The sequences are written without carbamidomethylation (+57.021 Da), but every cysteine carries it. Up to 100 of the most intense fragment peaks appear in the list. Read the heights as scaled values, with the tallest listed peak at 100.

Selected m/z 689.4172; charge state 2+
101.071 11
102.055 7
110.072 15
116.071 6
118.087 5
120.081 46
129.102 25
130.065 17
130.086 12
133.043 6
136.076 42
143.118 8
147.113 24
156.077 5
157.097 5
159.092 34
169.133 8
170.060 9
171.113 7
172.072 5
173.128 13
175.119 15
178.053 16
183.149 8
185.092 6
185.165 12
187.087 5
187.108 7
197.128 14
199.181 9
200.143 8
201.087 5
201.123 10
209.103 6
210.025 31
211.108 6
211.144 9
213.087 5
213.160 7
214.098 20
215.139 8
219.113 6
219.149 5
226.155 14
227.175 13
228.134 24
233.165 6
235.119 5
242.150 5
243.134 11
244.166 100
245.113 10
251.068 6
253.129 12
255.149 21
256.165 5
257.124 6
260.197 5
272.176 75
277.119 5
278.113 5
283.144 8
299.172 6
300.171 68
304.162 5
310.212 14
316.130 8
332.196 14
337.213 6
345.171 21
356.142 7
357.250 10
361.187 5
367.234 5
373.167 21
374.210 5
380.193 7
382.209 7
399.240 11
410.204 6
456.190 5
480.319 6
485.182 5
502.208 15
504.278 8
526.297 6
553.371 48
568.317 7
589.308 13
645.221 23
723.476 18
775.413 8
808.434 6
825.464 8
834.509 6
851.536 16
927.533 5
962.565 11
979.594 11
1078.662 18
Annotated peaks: 147.113: y1, 244.166: y2, 357.250: y3, 553.371: y5, 723.476: y7, 851.536: y8, 979.594: y9, 1078.662: y10, 300.171: b2, 399.240: b3, 825.464: b7, 129.102: y1-H2O, 130.086: y1-NH3, 226.155: y2-H2O, 834.509: y8-NH3, 962.565: y9-NH3, 808.434: b7-NH3, 272.176: a2, 299.172: internal QGI, 310.212: internal IPV, 367.234: internal GIPV, 101.071: Q immonium, 159.092: W immonium
First choice: WLVQQGIPVIPK
Confidence: 0.99
PTMs: none
Formula: C67H108N16O15
Precursor mass error: +1.3 ppm
Explained intensity: 42%
Bond coverage: 8 of 11
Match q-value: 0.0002
Residues whose order the peaks leave open: W1-L2, G6-I7, P8-V9

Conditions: The digesting enzyme was trypsin. Acquisition: HCD on Q Exactive.